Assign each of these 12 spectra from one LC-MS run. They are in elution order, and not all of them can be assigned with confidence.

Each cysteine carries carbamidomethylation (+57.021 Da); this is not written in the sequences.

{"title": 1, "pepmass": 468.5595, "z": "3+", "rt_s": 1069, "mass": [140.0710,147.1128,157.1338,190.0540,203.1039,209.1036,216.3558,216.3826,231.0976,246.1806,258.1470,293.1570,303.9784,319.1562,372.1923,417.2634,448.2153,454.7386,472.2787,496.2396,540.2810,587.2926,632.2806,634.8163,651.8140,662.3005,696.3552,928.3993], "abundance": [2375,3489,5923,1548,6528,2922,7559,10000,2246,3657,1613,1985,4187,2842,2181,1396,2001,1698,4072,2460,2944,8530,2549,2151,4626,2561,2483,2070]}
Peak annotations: y1 (147.11); y2 (246.18); y4 (472.28); y10 2+ (587.29); y11 2+ (651.81); b2 (231.10); a2 (203.10)
Possible peptides:
1) TEAREESEPEVK [0.90]

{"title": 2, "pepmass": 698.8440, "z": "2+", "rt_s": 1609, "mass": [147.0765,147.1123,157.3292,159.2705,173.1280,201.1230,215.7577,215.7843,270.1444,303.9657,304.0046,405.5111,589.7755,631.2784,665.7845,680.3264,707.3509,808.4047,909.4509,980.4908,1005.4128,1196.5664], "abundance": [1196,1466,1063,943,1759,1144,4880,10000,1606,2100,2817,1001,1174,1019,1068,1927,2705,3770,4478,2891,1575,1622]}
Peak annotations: y1 (147.11); y7 (707.35); y8 (808.40); y9 (909.45); y10 (980.49); y12 (1196.57); b2 (201.12); y12-H2O 2+ (589.78); b3-H2O (270.14); a2 (173.13)
Possible peptides:
1) LSSEATTSGTSDLK [0.90]

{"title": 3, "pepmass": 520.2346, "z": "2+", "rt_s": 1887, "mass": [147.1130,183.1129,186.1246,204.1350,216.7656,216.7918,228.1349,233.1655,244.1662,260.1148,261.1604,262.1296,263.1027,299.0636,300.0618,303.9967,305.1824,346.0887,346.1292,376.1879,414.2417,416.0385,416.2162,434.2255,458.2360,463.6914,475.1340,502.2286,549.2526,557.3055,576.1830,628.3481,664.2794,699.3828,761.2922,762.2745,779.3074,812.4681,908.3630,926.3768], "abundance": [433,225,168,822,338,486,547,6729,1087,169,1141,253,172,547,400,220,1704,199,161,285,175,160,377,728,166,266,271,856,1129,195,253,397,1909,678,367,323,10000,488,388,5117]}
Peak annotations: y1 (147.11); y2 (204.14); y3 (305.18); y4 (434.23); y5 (549.25); y6 (664.28); y7 (779.31); y8 (926.38); y8 2+ (463.69); b2 (261.16); b3 (376.19); y2-H2O (186.12); y4-H2O (416.22); y7-H2O (761.29); y7-NH3 (762.27); y8-H2O (908.36); a2 (233.17); internal FD (263.10); internal DDD (346.09); internal DDDE (475.13)
Possible peptides:
1) LFDDDETGK [0.99]

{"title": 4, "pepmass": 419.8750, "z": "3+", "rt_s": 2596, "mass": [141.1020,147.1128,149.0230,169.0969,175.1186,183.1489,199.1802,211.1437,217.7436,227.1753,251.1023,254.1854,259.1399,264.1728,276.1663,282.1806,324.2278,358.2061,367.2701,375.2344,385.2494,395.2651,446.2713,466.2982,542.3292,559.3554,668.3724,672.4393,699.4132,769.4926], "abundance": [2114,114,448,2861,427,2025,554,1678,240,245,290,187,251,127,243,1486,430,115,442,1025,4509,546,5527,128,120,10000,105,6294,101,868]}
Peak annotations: y1 (147.11); y6 (668.37); a2 (251.10)
Possible peptides:
1) DYDPVHGDVIK [0.60]
Apparently also in the isolation window: APIIAVTR [z=2] - b2 (169.10); y1 (175.12); y2 (276.17); b3 (282.18); y3 (375.23); b4 (395.27); y4 (446.27); y5 (559.36); y6 (672.44); y7 (769.49)

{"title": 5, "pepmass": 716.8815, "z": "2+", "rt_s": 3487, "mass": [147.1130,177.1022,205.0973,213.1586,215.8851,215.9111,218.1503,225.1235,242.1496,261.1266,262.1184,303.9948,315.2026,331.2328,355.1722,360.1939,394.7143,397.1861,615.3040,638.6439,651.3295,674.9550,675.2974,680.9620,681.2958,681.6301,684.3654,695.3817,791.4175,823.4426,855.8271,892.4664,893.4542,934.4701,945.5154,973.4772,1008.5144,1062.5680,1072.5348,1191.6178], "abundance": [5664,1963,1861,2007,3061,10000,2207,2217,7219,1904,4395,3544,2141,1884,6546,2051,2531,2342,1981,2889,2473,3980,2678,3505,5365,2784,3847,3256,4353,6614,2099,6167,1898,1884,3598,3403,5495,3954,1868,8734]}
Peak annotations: y1 (147.11); y7 (791.42); y8 (892.47); y10 (1062.57); y11 (1191.62); b2 (242.15); y3-H2O (315.20); y12-H2O 2+ (651.33); b2-NH3 (225.12)
Possible peptides:
1) LQEGLTSIEEVSK [0.90]
Apparently also in the isolation window: GFGYGQGAGALVHAQ [z=2] - b2 (205.10); b3 (262.12); y3 (355.17); y7 (695.38); y9 (823.44)

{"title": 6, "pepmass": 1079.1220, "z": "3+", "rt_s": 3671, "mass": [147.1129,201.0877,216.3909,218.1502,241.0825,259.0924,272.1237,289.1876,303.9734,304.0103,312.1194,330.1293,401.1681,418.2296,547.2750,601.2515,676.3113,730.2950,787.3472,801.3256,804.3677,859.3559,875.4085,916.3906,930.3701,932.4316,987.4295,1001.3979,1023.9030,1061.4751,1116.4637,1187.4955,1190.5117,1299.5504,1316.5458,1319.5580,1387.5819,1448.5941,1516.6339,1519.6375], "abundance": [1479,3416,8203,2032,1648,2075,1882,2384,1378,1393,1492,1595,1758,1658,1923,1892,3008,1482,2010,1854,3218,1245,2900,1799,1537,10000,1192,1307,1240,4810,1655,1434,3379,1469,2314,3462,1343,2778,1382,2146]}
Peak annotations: y1 (147.11); y2 (218.15); y3 (289.19); y4 (418.23); y5 (547.28); y6 (676.31); y7 (804.37); y8 (875.41); y9 (932.43); y10 (1061.48); y11 (1190.51); y12 (1319.56); y13 (1448.59); y14 (1519.64); b7 (787.35); b8 (916.39); b9 (987.43); b10 (1116.46); b11 (1187.50); b12 (1316.55); b13 (1387.58); b14 (1516.63); internal EA (201.09); internal EE-H2O (241.08); internal EE (259.09); internal AEA (272.12); internal EEA-H2O (312.12); internal EEA (330.13); internal EAEA (401.17)
Possible peptides:
1) EKEEAEAEAEAEAEAEAEEEEGAQEEEAAK [0.98]

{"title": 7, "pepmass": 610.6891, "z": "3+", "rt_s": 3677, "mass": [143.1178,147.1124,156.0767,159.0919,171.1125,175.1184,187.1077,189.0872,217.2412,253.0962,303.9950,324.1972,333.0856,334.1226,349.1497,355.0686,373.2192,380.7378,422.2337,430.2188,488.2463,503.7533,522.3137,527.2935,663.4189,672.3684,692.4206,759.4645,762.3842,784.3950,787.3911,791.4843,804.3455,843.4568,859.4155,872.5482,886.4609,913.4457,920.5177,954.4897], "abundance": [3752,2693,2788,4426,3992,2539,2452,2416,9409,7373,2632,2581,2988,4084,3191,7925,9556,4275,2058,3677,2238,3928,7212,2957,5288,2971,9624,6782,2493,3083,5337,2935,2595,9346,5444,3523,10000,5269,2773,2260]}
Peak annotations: y1 (147.11); y7 (843.46); y7 2+ (422.23); b6 (663.42); b7 2+ (380.74); y8-NH3 (954.49)
Possible peptides:
1) ISHLVLPVQPENDLKK [0.90]

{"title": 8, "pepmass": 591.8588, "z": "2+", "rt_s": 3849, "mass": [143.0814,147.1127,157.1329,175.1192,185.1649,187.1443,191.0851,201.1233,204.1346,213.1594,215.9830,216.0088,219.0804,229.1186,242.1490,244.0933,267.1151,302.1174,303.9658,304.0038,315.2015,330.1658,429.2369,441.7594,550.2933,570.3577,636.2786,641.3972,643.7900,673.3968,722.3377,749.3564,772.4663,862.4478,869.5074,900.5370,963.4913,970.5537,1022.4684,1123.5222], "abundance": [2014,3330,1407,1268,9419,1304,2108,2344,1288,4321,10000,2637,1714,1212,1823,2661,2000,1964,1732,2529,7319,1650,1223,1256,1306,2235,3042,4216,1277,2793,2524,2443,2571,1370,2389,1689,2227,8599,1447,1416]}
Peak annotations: y1 (147.11); y3 (315.20); y6 (570.36); y7 (641.40); y9 (869.51); y10 (970.55); b2 (213.16); b4 (429.24); y2-NH3 (201.12); a2 (185.16); internal DI (229.12); internal IAG (242.15); internal ITD (330.17)
Possible peptides:
1) VITDIAGVVPAK [0.99]

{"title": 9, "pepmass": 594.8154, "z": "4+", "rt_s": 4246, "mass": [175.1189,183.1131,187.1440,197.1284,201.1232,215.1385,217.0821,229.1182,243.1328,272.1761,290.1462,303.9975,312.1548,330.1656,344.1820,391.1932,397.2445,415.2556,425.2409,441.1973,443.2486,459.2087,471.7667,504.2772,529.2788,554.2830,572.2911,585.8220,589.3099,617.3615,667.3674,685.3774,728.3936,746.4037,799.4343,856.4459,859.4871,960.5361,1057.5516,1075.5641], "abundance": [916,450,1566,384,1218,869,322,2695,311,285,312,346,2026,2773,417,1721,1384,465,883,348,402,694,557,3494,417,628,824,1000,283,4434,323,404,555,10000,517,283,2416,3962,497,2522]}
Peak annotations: y15 2+ (799.43); y16 2+ (856.45); a2 (272.18)
Possible peptides:
1) WIDIHNPATNEVIGRVPESTK [0.60]
Apparently also in the isolation window: IDTIEIITDR [z=2] - y1 (175.12); b2 (229.12); y2 (290.15); b3 (330.17); y3 (391.19); b4 (443.25); y4 (504.28); b5 (572.29); y5 (617.36); b6 (685.38); y6 (746.40); y7 (859.49); y8 (960.54); y9 (1075.56)

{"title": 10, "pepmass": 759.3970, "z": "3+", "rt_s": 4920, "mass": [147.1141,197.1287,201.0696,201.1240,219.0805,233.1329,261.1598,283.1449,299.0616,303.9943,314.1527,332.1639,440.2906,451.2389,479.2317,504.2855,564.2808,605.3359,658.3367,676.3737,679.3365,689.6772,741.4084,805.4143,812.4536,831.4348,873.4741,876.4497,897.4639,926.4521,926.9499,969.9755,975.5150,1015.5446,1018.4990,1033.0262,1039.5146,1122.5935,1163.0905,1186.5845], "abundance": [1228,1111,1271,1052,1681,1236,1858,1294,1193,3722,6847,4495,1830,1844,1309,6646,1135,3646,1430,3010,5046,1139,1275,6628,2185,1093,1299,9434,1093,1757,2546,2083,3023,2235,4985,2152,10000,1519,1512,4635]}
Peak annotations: y1 (147.11); b6 (658.34); b7 (805.41); b9 (1015.54); y11-NH3 2+ (679.34)
Possible peptides:
1) KLGTEEFPLINQTFYPNHK [0.60]

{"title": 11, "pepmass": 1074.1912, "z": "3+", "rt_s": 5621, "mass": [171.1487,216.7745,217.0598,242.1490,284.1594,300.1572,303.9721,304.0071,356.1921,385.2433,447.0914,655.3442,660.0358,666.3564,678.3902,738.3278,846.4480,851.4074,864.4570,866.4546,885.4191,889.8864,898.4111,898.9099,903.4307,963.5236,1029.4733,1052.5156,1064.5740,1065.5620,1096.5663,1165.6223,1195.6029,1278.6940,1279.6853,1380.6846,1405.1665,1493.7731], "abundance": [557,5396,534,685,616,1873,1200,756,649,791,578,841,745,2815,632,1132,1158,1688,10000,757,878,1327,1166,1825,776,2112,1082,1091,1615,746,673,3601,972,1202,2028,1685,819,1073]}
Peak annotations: y6 (666.36); y8 (864.46); y9 (963.52); y10 (1064.57); y11 (1165.62); y12 (1278.69); b3 (300.16); b9 (903.43); y8-H2O (846.45); b9-H2O (885.42); b11-H2O (1029.47)
Possible peptides:
1) EGLLSM[Oxidation]ANAGSNTNGSQFFITTVPTPHLDGK [0.90]

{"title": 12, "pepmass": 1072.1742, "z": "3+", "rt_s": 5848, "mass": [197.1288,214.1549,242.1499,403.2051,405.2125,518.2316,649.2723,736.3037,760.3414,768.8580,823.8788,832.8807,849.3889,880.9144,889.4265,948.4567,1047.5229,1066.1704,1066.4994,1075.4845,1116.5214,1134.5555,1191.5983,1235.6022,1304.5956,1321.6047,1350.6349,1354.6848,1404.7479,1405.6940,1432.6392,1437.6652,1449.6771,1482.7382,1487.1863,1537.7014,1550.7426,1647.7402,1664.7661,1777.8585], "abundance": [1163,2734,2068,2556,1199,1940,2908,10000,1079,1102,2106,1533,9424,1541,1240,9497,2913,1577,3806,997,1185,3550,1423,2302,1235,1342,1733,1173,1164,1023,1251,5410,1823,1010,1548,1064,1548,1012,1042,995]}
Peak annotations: y3 (403.21); y4 (518.23); y5 (649.27); y6 (736.30); y7 (849.39); y8 (948.46); y9 (1047.52); y10 (1134.56); y11 (1235.60); y12 (1350.63); y13 (1437.67); y14 (1550.74); y25 2+ (1487.19); b2 (242.15); b3 (405.21); b10 (1321.60); b11 (1449.68); b12 2+ (768.86); b13 (1664.77); b13 2+ (832.88); b14 (1777.86); b14 2+ (889.43); b10-NH3 (1304.60); b11-NH3 (1432.64); b12-NH3 2+ (760.34); b13-NH3 (1647.74); b13-H2O 2+ (823.88); b14-NH3 2+ (880.91); b18-H2O 2+ (1075.48); a2 (214.15); precursor-H2O 3+ (1066.17); precursor-NH3 3+ (1066.50)
Possible peptides:
1) QLYEEEIREMQSQISDTSVVLSMDNNR [0.99]

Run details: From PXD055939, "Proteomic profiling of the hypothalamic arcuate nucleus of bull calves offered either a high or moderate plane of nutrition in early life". In terms of species, the sample is from Bos taurus. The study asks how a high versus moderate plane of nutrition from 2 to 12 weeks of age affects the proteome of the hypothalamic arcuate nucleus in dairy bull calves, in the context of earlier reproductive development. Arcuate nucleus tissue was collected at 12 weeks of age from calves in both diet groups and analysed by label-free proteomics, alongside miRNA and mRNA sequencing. The proteins were cleaved with trypsin. MS2 spectra: HCD, acquired on Q Exactive HF.